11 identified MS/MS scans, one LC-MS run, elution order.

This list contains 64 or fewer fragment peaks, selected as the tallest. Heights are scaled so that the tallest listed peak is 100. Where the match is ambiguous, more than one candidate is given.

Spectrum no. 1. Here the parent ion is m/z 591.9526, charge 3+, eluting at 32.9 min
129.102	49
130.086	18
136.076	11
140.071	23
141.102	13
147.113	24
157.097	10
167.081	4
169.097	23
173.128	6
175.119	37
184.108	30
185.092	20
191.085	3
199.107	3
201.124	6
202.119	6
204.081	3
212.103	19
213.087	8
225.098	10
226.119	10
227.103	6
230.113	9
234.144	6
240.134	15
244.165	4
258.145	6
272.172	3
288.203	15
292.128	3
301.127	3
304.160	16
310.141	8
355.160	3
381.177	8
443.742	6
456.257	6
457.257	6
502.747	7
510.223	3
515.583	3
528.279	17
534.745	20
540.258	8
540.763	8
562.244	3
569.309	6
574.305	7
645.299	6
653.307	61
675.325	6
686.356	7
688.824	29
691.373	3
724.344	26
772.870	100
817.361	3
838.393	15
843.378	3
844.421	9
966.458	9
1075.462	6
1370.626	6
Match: QTPAAPETEEEPYRR
Confidence: strong
Other possibilities: none
Error: +1.7 ppm; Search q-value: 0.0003; Observed mass: 1772.836 Da; Stretches of unproven order: Q1-T2, P6-E7, T8-R14
Peak assignments: y1 (175.119); y8^2 (540.258); y10^2 (653.307); y11^2 (688.824); y12^2 (724.344); y13^2 (772.870); y13^3 (515.583); b2 (230.113); y4-17 (574.305); b2-18 (212.103); b2-17 (213.087); b3-17 (310.141); b4-17 (381.177); a2 (202.119); int PA-28 (141.102); int PA (169.097); int TP (199.107); int PE (227.103); int PAA (240.134); Y immonium (136.076); y8^2 iso1 (540.763)

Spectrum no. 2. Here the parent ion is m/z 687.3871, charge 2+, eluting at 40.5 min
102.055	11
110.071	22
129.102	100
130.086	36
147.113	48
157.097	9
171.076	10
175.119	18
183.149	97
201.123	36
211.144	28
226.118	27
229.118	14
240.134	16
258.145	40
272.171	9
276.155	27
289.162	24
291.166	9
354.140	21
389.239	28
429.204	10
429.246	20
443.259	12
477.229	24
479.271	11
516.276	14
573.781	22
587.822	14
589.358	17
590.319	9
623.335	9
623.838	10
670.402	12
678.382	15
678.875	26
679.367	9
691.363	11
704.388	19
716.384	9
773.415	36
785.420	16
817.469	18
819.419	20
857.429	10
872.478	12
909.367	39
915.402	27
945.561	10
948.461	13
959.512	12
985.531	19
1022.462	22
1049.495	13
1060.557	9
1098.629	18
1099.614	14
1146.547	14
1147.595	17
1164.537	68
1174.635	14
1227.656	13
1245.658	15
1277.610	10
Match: KANDKLDTVLEK
Confidence: very strong
Other possibilities: none
Error: +2.5 ppm; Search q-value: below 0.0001; Observed mass: 1372.760 Da; Stretches of unproven order: N3-D4, T8-V9
Peak assignments: y1 (147.113); y2 (276.155); y3 (389.239); y5 (589.358); y6 (704.388); y7 (817.469); y8 (945.561); y10 (1174.635); y10^2 (587.822); y11 (1245.658); y11^2 (623.335); b4 (429.204); b7 (785.420); b9 (985.531); b10 (1098.629); b11 (1227.656); y1-18 (129.102); y1-17 (130.086); y2-18 (258.145); p-18^2 (678.382); p-17^2 (678.875); E immonium (102.055); y11^2 iso1 (623.838)
Another precursor seems to contribute: VESTSVGSISPGGAK [z=2] - b2 (229.118); y5 (429.246); y6 (516.276); y9 (773.415); y10 (872.478); y11 (959.512); y12 (1060.557); y13 (1147.595)

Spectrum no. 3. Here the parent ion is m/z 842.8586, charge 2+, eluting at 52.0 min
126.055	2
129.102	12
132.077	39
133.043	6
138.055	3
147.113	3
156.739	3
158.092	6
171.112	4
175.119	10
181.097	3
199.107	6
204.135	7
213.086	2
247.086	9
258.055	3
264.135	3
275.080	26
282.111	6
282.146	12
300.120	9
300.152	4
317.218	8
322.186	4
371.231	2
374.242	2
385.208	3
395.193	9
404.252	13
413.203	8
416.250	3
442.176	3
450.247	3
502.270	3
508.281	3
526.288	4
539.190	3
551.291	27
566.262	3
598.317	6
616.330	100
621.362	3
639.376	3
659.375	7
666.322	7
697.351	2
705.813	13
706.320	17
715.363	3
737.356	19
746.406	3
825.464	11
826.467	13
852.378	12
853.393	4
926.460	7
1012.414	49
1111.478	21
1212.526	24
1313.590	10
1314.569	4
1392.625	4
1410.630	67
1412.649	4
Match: NC[Carbamidomethyl]PTTVC[Carbamidomethyl]DADTQFR
Confidence: very strong
Other possibilities: none
Error: +2.7 ppm; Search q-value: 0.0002; Observed mass: 1683.703 Da; Stretches of unproven order: N1-C2
Peak assignments: y1 (175.119); y2 (322.186); y3 (450.247); y4 (551.291); y5 (666.322); y6 (737.356); y7 (852.378); y8 (1012.414); y9 (1111.478); y10 (1212.526); y11 (1313.590); y12 (1410.630); y12^2 (705.813); b2 (275.080); y1-17 (158.092); y12-18 (1392.625); b2-17 (258.055); a2 (247.086); int PT-28 (171.112); int PT-18 (181.097); int PT (199.107); int PTT-18 (282.146); int PTT (300.152); C(cam) immonium (133.043); y12^2 iso1 (706.320)

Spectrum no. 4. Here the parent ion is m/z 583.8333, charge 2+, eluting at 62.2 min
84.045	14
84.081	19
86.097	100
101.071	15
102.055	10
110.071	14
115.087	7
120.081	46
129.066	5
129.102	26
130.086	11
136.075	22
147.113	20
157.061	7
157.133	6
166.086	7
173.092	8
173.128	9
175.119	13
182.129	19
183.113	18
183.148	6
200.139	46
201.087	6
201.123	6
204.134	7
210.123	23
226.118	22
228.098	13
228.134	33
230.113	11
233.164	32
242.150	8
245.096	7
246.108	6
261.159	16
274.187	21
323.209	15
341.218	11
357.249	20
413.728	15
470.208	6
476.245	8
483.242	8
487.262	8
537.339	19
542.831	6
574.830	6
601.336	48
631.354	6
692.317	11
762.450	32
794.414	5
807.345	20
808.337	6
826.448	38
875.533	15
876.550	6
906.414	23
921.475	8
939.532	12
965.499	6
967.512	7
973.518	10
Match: QVLPQPM[Oxidation]PIK
Confidence: very strong
Other possibilities: none
Error: -0.7 ppm; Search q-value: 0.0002; Observed mass: 1165.652 Da; Stretches of unproven order: Q1-V2, P4-Q5, P6-M7, P8-I9
Peak assignments: y1 (147.113); y3 (357.249); y5 (601.336); y7 (826.448); y7^2 (413.728); y8 (939.532); b2 (228.134); b3 (341.218); y1-18 (129.102); y1-17 (130.086); y4-17 (487.262); y5-64 (537.339); y7-64 (762.450); y8-64 (875.533); b2-18 (210.123); b3-18 (323.209); a1 (101.071); a2 (200.139); p-18^2 (574.830); int PQ (226.118); int PM[Oxidation] (245.096); int PQPM[Oxidation] (470.208); Q-17 immonium (84.045); K-17 immonium (84.081); L/I immonium (86.097)

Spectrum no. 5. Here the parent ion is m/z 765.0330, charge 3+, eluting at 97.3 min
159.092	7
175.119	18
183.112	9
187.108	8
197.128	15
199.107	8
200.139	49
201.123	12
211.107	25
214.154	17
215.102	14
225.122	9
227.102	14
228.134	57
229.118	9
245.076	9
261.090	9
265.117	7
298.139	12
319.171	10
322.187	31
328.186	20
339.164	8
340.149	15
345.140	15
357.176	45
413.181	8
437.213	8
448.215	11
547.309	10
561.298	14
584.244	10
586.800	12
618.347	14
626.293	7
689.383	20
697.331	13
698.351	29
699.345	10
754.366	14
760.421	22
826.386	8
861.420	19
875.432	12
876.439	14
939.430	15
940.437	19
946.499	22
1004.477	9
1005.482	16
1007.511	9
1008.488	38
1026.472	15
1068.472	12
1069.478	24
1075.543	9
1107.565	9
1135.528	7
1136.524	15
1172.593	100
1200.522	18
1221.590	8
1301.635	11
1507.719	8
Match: QLDENSVANTNVFYHIEGSR
Confidence: very strong
Other possibilities: none
Error: +0.0 ppm; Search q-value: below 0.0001; Observed mass: 2292.077 Da; Stretches of unproven order: Q1-L2, E4-V7, A8-T10, G18-S19
Peak assignments: y1 (175.119); y3 (319.171); y4 (448.215); y5 (561.298); y6 (698.351); y7 (861.420); y8 (1008.488); y9 (1107.565); y10 (1221.590); y13 (1507.719); y13^2 (754.366); y18^2 (1026.472); b3 (357.176); b2-17 (225.122); b3-18 (339.164); b3-17 (340.149); a2 (214.154); int HIEG (437.213)
Another precursor seems to contribute: NLEPEWAAAATEVK [z=2] - b2 (228.134); y5 (547.309); y6 (618.347); y7 (689.383); y8 (760.421); y9 (946.499); y10 (1075.543); y11 (1172.593); y12 (1301.635)

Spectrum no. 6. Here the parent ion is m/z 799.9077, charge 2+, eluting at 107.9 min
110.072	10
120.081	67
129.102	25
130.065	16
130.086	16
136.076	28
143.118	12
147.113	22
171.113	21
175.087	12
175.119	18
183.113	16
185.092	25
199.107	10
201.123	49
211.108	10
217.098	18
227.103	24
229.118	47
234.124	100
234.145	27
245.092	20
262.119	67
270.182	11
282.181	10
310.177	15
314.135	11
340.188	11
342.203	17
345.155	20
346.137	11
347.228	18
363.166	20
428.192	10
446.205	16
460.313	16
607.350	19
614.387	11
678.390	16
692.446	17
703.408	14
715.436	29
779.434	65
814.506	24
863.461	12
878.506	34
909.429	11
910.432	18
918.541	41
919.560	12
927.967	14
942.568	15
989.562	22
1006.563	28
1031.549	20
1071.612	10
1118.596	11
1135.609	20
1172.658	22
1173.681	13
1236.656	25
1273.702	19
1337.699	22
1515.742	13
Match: NFTTEQVTAM[Oxidation]LLSK
Confidence: very strong
Other possibilities: none
Error: -0.8 ppm; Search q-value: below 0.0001; Observed mass: 1597.801 Da; Stretches of unproven order: N1-F2
Peak assignments: y1 (147.113); y2 (234.145); y3 (347.228); y4 (460.313); y5 (607.350); y6 (678.390); y7 (779.434); y8 (878.506); y9 (1006.563); y10 (1135.609); y11 (1236.656); y12 (1337.699); b2 (262.119); b3 (363.166); y1-18 (129.102); y1-17 (130.086); y6-64 (614.387); y7-64 (715.436); y8-64 (814.506); y9-64 (942.568); y10-64 (1071.612); y11-64 (1172.658); y12-64 (1273.702); b2-17 (245.092); b3-18 (345.155); b3-17 (346.137); b4-18 (446.205); a2 (234.124); int VT-18 (183.113); int VT (201.123); F immonium (120.081)

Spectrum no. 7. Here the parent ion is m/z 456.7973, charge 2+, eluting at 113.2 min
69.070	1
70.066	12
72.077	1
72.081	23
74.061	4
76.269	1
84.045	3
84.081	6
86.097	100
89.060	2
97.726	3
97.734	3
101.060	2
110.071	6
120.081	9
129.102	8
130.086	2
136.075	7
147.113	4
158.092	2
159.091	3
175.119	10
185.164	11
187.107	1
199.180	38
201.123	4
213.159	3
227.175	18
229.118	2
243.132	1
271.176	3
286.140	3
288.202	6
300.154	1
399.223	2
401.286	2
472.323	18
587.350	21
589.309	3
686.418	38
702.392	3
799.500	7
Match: LLVDAILR
Confidence: very strong
Other possibilities: none
Error: -0.4 ppm; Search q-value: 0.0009; Observed mass: 911.580 Da; Stretches of unproven order: none
Peak assignments: y1 (175.119); y2 (288.202); y3 (401.286); y4 (472.323); y5 (587.350); y6 (686.418); y7 (799.500); b2 (227.175); y1-17 (158.092); y2-17 (271.176); a2 (199.180); int LV-28 (185.164); int LV (213.159); int VDA (286.140); int DAI (300.154); int LVDA (399.223); V immonium (72.081); L/I immonium (86.097)

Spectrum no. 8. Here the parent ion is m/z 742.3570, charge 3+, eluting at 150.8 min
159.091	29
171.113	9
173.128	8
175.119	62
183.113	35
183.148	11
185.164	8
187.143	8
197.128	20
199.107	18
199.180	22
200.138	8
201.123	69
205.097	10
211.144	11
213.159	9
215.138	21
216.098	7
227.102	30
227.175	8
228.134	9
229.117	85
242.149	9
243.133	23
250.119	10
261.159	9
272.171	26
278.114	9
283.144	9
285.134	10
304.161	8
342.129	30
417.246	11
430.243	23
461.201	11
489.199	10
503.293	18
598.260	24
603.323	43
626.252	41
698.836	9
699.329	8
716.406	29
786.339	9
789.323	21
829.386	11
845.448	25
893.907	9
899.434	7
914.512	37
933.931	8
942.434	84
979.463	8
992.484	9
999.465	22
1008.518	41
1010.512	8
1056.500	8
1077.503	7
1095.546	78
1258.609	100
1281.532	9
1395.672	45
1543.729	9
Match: LDLPEDFHYSYELWLER
Confidence: very strong
Other possibilities: none
Error: +0.7 ppm; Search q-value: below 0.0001; Observed mass: 2224.049 Da; Stretches of unproven order: D6-F7
Peak assignments: y1 (175.119); y2 (304.161); y3 (417.246); y4 (603.323); y5 (716.406); y6 (845.448); y7 (1008.518); y8 (1095.546); y9 (1258.609); y10 (1395.672); y12^2 (829.386); y13^2 (893.907); y14^2 (942.434); y16^2 (1056.500); b2 (229.117); y14-17^2 (933.931); a2 (201.123); int LP-28 (183.148); int PE-28 (199.107); int LP (211.144); int EL-28 (215.138); int PE (227.102); int EL (243.133); int FH (285.134); int PED (342.129); int PEDF (489.199); int PEDFH (626.252); int PEDFHY (789.323); W immonium (159.091)

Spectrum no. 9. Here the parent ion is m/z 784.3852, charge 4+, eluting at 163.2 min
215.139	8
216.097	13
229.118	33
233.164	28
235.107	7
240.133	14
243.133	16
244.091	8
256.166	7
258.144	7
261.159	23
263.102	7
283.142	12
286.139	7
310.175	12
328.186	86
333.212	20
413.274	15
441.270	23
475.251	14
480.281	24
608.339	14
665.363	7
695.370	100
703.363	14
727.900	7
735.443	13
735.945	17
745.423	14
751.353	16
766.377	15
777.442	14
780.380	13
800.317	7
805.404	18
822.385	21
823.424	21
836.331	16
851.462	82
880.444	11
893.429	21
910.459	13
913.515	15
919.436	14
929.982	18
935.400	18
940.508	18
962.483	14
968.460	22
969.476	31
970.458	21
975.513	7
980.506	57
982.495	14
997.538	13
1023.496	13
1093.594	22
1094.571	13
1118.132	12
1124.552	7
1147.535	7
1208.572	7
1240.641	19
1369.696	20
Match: VIDIFDTDGNGEVDFKEFIEGVSQFSVK
Confidence: very strong
Other possibilities: none
Error: -0.5 ppm; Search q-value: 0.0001; Observed mass: 3133.512 Da; Stretches of unproven order: V1-D3, F5-D6, T7-D8, G9-E12, D14-K16, E17-F18, G21-V22, S26-K28
Peak assignments: y3 (333.212); y4 (480.281); y5 (608.339); y6 (695.370); y8 (851.462); y9 (980.506); y10 (1093.594); y12 (1369.696); y15^2 (880.444); y16^2 (929.982); b3 (328.186); b4 (441.270); b6 (703.363); b8 (919.436); y9-18 (962.483); b3-18 (310.175); a4 (413.274); int IE-28 (215.139); int SQ (216.097); int ID (229.118); int IF-28 (233.164); int FS (235.107); int KE-18 (240.133); int IE (243.133); int KE (258.144); int IF (261.159); int FD (263.102); int GEV (286.139)

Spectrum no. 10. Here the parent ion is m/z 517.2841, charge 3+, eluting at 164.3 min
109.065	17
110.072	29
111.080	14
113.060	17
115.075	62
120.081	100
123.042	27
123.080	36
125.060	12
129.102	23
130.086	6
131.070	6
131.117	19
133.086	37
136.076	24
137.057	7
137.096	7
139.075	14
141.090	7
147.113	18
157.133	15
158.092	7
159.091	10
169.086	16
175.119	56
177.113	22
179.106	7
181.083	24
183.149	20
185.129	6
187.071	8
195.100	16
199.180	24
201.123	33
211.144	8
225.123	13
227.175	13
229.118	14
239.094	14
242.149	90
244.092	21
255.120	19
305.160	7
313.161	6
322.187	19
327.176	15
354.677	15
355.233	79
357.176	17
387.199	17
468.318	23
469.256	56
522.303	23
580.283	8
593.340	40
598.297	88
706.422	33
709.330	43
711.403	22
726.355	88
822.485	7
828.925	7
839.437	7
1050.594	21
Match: LQLLQDLQEFFR
Confidence: very strong
Other possibilities: none
Error: +0.3 ppm; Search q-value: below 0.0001; Observed mass: 1548.830 Da; Stretches of unproven order: L1-Q2, Q5-D6
Peak assignments: y1 (175.119); y2 (322.187); y3 (469.256); y4 (598.297); y5 (726.355); y6 (839.437); b2 (242.149); b3 (355.233); b4 (468.318); b6 (711.403); y1-17 (158.092); y2-17 (305.160); y4-18 (580.283); y5-17 (709.330); y5-18^2 (354.677); b2-17 (225.123); int LL-28 (199.180); int DL-28 (201.123); int LL (227.175); int DL (229.118); int QD (244.092); int LQD (357.176); F immonium (120.081)

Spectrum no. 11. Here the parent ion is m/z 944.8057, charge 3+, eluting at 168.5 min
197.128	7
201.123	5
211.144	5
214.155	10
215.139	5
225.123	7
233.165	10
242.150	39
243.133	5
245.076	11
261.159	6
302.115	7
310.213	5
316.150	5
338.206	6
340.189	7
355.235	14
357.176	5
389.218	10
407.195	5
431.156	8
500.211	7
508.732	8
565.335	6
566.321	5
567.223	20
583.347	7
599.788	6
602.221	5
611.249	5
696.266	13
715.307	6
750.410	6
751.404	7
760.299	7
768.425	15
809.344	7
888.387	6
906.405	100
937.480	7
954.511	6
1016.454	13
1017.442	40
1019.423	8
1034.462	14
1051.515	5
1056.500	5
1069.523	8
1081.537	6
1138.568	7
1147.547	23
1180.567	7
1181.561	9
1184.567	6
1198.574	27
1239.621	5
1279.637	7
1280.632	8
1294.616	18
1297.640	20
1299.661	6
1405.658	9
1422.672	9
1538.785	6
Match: QLILDGQWDEVLQFIQPLEC[Carbamidomethyl]MEK
Confidence: very strong
Other possibilities: none
Error: +2.8 ppm; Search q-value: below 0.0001; Observed mass: 2831.395 Da; Stretches of unproven order: Q1-L2, L4-D5, G6-Q7, P17-L18, M21-K23
Peak assignments: y3 (407.195); y4 (567.223); y5 (696.266); y7 (906.405); y8 (1034.462); y9 (1147.547); y10 (1294.616); y11 (1422.672); b2 (242.150); b3 (355.235); b5 (583.347); b7 (768.425); b8 (954.511); b9 (1069.523); b10 (1198.574); b11 (1297.640); b13 (1538.785); y7-18 (888.387); y8-18 (1016.454); y8-17 (1017.442); y8-18^2 (508.732); y11-17 (1405.658); b2-17 (225.123); b3-17 (338.206); b5-18 (565.335); b5-17 (566.321); b7-18 (750.410); b7-17 (751.404); b8-17 (937.480); b9-18 (1051.515); b10-18 (1180.567); b11-18 (1279.637); a2 (214.155); int PL (211.144); int LE-28 (215.139); int FI-28 (233.165); int LE (243.133); int DE (245.076); int FI (261.159); int WD (302.115); int PLE (340.189); int LQF (389.218); int WDE (431.156); int PLEC[Carbamidomethyl]ME (760.299); b10-18 iso1 (1181.561); b11-18 iso1 (1280.632)

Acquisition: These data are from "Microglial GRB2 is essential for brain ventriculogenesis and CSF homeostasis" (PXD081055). Species of origin: Mus musculus. The study asks how loss of the adaptor protein GRB2 in microglia affects brain development and cerebrospinal fluid homeostasis. Whole brains from control (Grb2 fl/fl) mice and hydrocephalic mice with microglia-specific Grb2 deletion (Cx3cr1-Cre Grb2 fl/fl) were compared by label-free proteomics. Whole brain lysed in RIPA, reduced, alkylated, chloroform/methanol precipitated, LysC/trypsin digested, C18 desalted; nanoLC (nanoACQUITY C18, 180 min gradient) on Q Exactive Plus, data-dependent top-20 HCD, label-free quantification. The sample: material: whole brain; genotype: wild type (Grb2 fl/fl control). The digestion used trypsin. MS2 spectra: HCD, acquired on Q Exactive Plus.